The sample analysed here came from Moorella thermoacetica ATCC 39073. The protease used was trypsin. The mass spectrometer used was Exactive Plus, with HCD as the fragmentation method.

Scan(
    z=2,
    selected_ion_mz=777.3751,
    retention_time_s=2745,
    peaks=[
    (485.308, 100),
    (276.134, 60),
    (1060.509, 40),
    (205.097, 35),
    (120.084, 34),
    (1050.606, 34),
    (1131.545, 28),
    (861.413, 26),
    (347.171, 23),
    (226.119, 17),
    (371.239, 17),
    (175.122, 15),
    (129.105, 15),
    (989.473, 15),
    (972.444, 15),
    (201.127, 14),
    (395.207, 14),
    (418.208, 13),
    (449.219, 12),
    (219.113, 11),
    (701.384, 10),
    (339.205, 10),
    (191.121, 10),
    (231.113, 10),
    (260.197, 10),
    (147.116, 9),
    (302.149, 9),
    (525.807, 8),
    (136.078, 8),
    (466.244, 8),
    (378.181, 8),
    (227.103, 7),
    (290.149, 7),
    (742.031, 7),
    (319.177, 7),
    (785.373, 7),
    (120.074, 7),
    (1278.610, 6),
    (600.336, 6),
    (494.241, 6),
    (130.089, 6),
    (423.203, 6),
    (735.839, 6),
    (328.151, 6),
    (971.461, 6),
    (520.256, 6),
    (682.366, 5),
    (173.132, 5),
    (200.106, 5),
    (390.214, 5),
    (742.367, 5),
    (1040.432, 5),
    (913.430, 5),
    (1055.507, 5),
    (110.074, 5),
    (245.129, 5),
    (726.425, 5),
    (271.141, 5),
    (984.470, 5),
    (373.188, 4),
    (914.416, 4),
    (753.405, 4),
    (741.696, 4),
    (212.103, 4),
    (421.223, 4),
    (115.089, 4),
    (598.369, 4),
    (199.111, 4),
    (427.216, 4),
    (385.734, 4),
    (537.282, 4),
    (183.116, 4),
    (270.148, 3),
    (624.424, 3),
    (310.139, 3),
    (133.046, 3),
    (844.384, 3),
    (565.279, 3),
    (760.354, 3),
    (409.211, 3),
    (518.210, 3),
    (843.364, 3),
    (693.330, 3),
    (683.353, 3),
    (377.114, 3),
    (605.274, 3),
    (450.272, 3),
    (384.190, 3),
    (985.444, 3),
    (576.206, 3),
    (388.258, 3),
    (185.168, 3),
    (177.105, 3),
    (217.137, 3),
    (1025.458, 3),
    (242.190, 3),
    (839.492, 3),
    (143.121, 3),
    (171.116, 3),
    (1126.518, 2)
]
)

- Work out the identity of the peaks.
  {"485.308": "y4", "276.134": "b3", "1060.509": "y9", "205.097": "b2", "1131.545": "y10", "861.413": "y7", "347.171": "internal GAFA", "226.119": "internal PQ", "989.473": "y8", "972.444": "y8-NH3", "395.207": "a4", "418.208": "internal FAAQ", "219.113": "internal AF", "701.384": "y6", "339.205": "internal PQL", "260.197": "y2", "466.244": "a5", "290.149": "internal AFA", "1278.610": "y11", "600.336": "y5", "494.241": "b5", "423.203": "b4", "971.461": "y8-H2O", "271.141": "internal AAQ", "537.282": "a6", "844.384": "y7-NH3", "565.279": "b6", "693.330": "b7", "377.114": "internal C[Carbamidomethyl]TD", "388.258": "y3"}

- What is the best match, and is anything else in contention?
  FGAFAAQC[Carbamidomethyl]TDPQLK
Estimated confidence: 99%
Next best: none found
Another precursor seems to contribute: LSSSEPNLQNIPVR (2+, m/z 777.42): y3 371.239, y5 598.369, y6 726.425, y9 1050.606